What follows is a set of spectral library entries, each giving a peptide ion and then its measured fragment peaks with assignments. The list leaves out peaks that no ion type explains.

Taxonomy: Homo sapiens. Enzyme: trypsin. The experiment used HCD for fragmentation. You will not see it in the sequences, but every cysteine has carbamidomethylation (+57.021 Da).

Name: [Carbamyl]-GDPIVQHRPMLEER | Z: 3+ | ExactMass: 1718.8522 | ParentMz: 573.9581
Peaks
[175.119,0.235] (y1),
[216.061,0.087] (b2),
[304.162,0.312] (y2),
[310.214,0.062] (int PIV),
[313.114,0.187] (b3),
[465.746,0.052] (y7++),
[502.274,0.218] (y12+++),
[521.293,0.048] (int VQHR),
[534.275,0.206] (y8++),
[589.793,0.052] (y9-NH3++),
[598.304,0.431] (y9++),
[639.327,0.064] (y10-NH3++),
[647.838,1.000] (y10++),
[695.871,0.049] (y11-NH3++),
[704.380,0.529] (y11++),
[744.401,0.047] (y12-NH3++),
[752.907,0.596] (y12++),
[774.383,0.269] (y6)
How sure: 99%